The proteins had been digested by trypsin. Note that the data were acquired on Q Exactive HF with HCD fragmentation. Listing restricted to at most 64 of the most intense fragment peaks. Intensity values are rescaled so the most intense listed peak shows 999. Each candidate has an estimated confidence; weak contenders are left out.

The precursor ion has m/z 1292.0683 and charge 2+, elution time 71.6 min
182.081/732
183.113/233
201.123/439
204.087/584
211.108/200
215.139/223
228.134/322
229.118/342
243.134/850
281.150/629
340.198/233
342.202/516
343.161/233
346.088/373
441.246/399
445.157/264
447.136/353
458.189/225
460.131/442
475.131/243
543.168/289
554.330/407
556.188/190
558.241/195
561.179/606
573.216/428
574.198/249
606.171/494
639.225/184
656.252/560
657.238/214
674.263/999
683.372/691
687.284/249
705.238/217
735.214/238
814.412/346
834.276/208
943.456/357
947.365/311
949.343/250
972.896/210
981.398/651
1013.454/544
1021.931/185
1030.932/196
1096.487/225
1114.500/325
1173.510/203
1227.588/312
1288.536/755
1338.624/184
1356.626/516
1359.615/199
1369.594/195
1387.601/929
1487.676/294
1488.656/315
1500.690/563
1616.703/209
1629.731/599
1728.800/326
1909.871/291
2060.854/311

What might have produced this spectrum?
INDDDTPK(gg)TLEMEDDDVIEVY (almost certain, 99%)

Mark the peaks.
182.081  y1
281.150  y2
1909.871  y15
228.134  b2
343.161  b3
458.189  b4
573.216  b5
674.263  b6
1013.454  b8
1114.500  b9
1227.588  b10
1356.626  b11
1487.676  b12
1616.703  b13
981.398  b16++
2060.854  b17
1030.932  b17++
211.108  b2-NH3
556.188  b5-NH3
656.252  b6-H2O
657.238  b6-NH3
1338.624  b11-H2O
972.896  b16-NH3++
1021.931  b17-H2O++
342.202  int. VIE
346.088  int. DDD
441.246  int. TPK(gg)
445.157  int. DDDV
447.136  int. DDDT
460.131  int. NDDD
475.131  int. EDDD
554.330  int. PK(gg)TL
683.372  int. PK(gg)TLE
814.412  int. PK(gg)TLEM